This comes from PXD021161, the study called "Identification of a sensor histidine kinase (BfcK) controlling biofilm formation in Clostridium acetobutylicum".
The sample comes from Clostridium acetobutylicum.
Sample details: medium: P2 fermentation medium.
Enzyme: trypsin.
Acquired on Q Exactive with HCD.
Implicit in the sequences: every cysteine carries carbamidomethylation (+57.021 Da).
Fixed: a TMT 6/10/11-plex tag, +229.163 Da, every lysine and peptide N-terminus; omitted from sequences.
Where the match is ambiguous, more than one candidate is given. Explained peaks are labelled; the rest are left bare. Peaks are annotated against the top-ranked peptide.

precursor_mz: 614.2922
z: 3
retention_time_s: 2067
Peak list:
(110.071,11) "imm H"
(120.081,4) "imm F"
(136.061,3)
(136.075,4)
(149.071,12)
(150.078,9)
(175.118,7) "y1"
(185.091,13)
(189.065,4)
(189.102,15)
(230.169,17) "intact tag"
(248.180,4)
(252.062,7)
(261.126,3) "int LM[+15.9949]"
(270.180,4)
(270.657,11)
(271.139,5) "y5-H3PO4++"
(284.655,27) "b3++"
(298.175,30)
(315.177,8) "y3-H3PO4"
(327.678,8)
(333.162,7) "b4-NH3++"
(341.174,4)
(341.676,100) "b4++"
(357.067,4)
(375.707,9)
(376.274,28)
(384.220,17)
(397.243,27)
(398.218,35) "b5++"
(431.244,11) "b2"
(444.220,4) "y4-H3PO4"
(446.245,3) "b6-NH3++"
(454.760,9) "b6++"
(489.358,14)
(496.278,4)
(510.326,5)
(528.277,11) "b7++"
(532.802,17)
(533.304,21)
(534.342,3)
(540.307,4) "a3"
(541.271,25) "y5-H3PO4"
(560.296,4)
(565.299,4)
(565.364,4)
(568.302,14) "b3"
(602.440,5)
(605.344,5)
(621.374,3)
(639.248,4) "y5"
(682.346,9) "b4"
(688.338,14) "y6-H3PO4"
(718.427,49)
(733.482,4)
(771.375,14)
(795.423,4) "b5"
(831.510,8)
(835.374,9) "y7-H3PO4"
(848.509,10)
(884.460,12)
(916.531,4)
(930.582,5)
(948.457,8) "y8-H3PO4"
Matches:
1. SNHNILM[+15.9949]FPEGT[+79.9663]R, probability 0.99
Modified residues: oxidation on M7 and phosphorylation on T12 | Chemical formula: C73[13C]4H123N21[15N]O26PS | Theoretical neutral mass: 1839.8542 Da | Explained intensity: 47% | Protein match: 1-acyl-sn-glycerol-3-phosphate acyltransferase (CA_C0688, Q97L74) | Location: 120-132 | Protein's organism: Clostridium acetobutylicum | Observed mass: 1839.855 Da | Order not shown by the fragments: S1-N2, P9-T12